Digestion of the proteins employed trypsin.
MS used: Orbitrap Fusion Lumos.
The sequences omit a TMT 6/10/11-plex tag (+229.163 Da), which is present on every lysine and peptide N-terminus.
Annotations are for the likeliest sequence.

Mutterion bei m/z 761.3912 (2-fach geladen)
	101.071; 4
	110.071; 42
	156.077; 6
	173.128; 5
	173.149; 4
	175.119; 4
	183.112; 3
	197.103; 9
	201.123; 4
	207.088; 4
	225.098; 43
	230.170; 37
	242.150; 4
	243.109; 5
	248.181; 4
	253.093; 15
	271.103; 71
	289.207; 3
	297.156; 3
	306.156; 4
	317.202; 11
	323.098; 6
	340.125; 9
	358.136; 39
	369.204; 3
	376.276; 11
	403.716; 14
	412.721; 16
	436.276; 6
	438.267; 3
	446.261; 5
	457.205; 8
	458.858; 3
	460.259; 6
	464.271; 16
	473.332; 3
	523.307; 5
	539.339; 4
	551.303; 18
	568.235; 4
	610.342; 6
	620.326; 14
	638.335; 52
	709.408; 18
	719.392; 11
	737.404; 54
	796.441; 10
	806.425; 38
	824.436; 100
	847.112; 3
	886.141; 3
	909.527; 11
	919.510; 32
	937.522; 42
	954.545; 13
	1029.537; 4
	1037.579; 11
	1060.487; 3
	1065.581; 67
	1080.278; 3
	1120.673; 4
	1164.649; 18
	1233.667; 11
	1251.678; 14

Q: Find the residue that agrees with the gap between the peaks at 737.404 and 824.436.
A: Gap of 87.032 observed, consistent with residue mass 87.032 for serine (S).

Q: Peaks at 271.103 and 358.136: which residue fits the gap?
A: Spacing 87.033 -> serine (S), residue mass 87.032.

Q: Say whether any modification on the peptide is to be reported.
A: Negative.

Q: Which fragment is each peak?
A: y2+ +HD (271.103), y3+ +S (358.136), y4+ +V (457.205), b1+ +S (317.202), b2+ +F (464.271), b3+ +S (551.303), b4+ +S (638.335), b5+ +V (737.404), b6+ +S (824.436), b7+ +L (937.522), b8+ +Q (1065.581), b9+ +V (1164.649), b10+ +S (1251.678), y2-H2O+ (253.093), y3-H2O+ (340.125), y5-NH3+ (568.235), b2-H2O+ (446.261), b4-H2O+ (620.326), b5-H2O+ (719.392), b6-H2O+ (806.425), b7-H2O+ (919.510), b10-H2O+ (1233.667), a1+ (289.207), a2+ (436.276), a3+ (523.307), a4+ (610.342), a5+ (709.408), a6+ (796.441), a7+ (909.527), a8+ (1037.579), int(SL-CO) (173.128), int(SL-H2O) (183.112), int(SH-CO) (197.103), int(SL) (201.123), int(SH-H2O) (207.088), int(SH) (225.098), int(LQ) (242.150), imm(Q) (101.071), imm(H) (110.071), tag ion (230.170)

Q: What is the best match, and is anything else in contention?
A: SFSSVSLQVSHD 99%